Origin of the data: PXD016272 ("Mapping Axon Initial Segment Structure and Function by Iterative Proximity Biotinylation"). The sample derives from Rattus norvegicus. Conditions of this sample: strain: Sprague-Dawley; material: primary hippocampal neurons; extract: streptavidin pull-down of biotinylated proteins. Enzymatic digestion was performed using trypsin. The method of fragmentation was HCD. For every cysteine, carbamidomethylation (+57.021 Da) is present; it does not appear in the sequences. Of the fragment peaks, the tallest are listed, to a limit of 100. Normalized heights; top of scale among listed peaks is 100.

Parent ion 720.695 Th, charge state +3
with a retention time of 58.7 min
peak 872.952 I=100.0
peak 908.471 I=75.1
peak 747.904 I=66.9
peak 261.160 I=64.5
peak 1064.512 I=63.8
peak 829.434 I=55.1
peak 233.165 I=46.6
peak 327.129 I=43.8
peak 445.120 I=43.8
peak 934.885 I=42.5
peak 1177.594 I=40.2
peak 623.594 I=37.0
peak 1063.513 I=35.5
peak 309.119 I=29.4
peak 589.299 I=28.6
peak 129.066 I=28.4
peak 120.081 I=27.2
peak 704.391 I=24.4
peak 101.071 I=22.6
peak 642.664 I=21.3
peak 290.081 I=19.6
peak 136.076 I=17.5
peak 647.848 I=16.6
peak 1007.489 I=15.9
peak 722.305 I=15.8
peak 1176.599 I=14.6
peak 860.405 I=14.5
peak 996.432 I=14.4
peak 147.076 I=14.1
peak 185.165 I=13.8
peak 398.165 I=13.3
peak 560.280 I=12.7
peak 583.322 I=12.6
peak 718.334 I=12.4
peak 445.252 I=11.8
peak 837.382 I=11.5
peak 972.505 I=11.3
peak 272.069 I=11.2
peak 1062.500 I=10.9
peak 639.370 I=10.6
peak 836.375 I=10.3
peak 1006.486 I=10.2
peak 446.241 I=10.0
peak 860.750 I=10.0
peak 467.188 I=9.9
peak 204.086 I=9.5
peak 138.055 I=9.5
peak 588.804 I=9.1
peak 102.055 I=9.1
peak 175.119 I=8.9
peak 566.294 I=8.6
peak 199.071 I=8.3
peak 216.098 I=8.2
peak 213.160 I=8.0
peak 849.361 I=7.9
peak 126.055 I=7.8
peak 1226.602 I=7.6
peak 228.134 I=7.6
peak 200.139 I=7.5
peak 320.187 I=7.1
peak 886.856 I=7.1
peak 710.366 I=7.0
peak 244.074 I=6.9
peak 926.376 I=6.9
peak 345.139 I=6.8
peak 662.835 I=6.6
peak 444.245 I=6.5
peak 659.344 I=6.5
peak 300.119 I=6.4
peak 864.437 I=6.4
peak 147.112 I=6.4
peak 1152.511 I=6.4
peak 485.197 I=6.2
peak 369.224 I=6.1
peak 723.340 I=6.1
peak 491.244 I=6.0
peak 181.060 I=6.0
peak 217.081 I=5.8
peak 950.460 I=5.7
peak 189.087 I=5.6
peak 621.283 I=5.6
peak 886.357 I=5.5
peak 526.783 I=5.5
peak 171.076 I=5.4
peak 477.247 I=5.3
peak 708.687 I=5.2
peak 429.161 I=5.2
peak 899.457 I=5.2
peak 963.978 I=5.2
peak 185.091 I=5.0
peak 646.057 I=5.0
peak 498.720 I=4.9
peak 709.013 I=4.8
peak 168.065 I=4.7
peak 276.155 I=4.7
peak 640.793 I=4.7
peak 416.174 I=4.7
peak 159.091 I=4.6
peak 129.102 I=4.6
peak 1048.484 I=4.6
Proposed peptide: ESQASYSLELVAQDGGRPPR (confidence 99%)
Cleavages seen: 13 of 19; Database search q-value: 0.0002; Protein match: Protocadherin-8 (Pcdh8, D3ZE55); Protein positions: 206-225
Peak identities:
- y1, 175.119
- y3, 369.224
- y6, 639.370
- y6++, 320.187
- y9++, 477.247
- y10++, 526.783
- y11++, 583.322
- y12++, 647.848
- y13++, 704.391
- y14++, 747.904
- y15++, 829.434
- y16++, 872.952
- y17++, 908.471
- y18++, 972.505
- b2, 217.081
- b3, 345.139
- b4, 416.174
- y8-H2O, 864.437
- y17-H2O++, 899.457
- y18-NH3++, 963.978
- b2-H2O, 199.071
- b3-H2O, 327.129
- b4-H2O, 398.165
- b5-H2O, 485.197
- b8-NH3, 849.361
- a1, 102.055
- a2, 189.087
- imm Q, 101.071
- imm Y, 136.076